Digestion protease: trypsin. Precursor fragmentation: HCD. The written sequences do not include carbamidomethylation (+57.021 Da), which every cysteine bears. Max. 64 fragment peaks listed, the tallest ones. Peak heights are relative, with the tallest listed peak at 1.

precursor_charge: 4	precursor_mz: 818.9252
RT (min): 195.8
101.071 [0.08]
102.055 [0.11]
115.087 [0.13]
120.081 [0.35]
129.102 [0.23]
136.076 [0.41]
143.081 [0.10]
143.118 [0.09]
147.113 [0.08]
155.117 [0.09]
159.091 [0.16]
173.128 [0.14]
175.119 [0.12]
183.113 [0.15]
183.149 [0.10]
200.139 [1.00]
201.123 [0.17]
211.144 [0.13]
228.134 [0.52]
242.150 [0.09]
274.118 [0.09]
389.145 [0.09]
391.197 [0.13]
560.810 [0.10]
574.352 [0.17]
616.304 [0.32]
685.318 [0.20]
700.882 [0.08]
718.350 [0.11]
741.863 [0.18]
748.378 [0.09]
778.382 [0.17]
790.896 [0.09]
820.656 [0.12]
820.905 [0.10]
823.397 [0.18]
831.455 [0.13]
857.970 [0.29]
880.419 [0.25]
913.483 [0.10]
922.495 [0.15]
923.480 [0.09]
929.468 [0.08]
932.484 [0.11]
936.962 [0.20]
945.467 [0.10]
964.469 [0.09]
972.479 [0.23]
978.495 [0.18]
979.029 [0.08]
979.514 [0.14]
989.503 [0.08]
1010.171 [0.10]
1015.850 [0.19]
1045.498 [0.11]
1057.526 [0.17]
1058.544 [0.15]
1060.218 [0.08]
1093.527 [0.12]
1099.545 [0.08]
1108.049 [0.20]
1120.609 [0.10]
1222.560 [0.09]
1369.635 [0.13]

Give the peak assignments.
200.139 → a2
228.134 → b2
136.076 → immonium Y
120.081 → immonium F
616.304 → y6
880.419 → y15^2
972.479 → y17^2
685.318 → y12^2
1108.049 → y20^2
936.962 → y16^2
1015.850 → y28^3
978.495 → y9
741.863 → y13^2
823.397 → y14^2
1057.526 → y19^2
1058.544 → b10
211.144 → internal LP
1369.635 → y12
391.197 → internal LNY
1093.527 → y10
175.119 → y1
102.055 → immonium E
945.467 → b9
183.149 → internal LP-28
242.150 → internal GLA
1222.560 → y11
700.882 → b14^2
1099.545 → y20-17^2

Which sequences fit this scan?
NLPYKGGNTLTGLALNYIFEN[Deamidated]SFKPEAGSR (prob. 0.99)

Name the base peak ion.
For m/z 200.139, the assignment is a2: the first 2 residues (NL), charge 1+, minus CO.

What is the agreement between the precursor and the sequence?
The theoretical value, m/z 818.9201, yields a relative error of +6.2 ppm.

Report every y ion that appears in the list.
y1, y6, y9, y10, y11, y12, y13, y14, y15, y16, y17, y19, y20 and y28.